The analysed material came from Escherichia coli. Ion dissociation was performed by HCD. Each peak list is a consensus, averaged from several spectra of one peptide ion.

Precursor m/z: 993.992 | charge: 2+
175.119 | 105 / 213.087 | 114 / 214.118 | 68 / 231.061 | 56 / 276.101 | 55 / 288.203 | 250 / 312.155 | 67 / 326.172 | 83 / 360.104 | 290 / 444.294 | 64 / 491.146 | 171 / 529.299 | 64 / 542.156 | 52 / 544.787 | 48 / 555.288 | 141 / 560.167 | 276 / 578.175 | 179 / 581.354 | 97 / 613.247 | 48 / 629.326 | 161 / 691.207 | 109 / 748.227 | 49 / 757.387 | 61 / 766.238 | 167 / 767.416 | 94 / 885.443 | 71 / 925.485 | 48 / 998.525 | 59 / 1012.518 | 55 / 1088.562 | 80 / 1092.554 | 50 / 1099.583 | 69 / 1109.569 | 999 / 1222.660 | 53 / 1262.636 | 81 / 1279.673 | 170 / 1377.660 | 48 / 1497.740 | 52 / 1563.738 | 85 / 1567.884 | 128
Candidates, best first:
- IPNVGEDYTLQQPEDIR [99%]
PTMs: none
Molecular formula: C86H135N23O31
Matched intensity: 20%
Bond coverage: 10 of 16
Residues whose order the peaks leave open: I1-V4, G5-E6, P13-D15
Ions assigned: 288.203 -> y2, 629.326 -> y5, 175.119 -> y1, 1563.738 -> y13, 1262.636 -> y10, 885.443 -> y7, 1099.583 -> y9, 757.387 -> y6, 998.525 -> y8, 1377.660 -> y11